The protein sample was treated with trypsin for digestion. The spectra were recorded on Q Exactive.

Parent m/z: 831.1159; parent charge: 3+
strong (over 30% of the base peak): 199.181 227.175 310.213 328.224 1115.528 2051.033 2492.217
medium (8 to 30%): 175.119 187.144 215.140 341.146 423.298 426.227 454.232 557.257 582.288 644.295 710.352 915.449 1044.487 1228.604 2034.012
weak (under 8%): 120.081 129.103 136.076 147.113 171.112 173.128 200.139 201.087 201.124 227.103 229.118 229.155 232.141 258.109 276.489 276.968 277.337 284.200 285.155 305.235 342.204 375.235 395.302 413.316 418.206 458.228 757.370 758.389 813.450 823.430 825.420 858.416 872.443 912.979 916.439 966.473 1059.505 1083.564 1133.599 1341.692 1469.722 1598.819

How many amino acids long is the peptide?
Number of residues: 23.

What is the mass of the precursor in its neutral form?
M = (m/z − 1.00728) × 3 = 2490.326 Da.

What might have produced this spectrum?
* LLTLPENIQQLIAEGTLSMGHGR 99%

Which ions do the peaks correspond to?
y19: 2051.033
b3-H2O: 310.213
y11: 1115.528
b3: 328.224
a2: 199.181
b2: 227.175
y12: 1228.604
y6: 644.295
int(LT-CO): 187.144
y19-NH3: 2034.012
y9: 915.449
y10: 1044.487
b4-H2O: 423.298
int(LT): 215.140
y1: 175.119
y4: 426.227
int(PEN): 341.146
int(PENIQQ): 710.352
int(PENIQ): 582.288
int(LPEN): 454.232
y5: 557.257
y13: 1341.692
int(PE): 227.103
y2: 232.141
int(LS): 201.124
int(AEG): 258.109
y9^2+: 458.228
int(AE): 201.087
y8: 858.416
int(LS-CO): 173.128
y7: 757.370
y17^2+: 912.979

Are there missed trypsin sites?
No.

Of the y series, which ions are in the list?
y1, y2, y4, y5, y6, y7, y8, y9, y10, y11, y12, y13, y17 and y19.

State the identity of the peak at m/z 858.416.
The peak at m/z 858.416 belongs to y8, i.e. the last 8 residues (TLSMGHGR), charge 1+.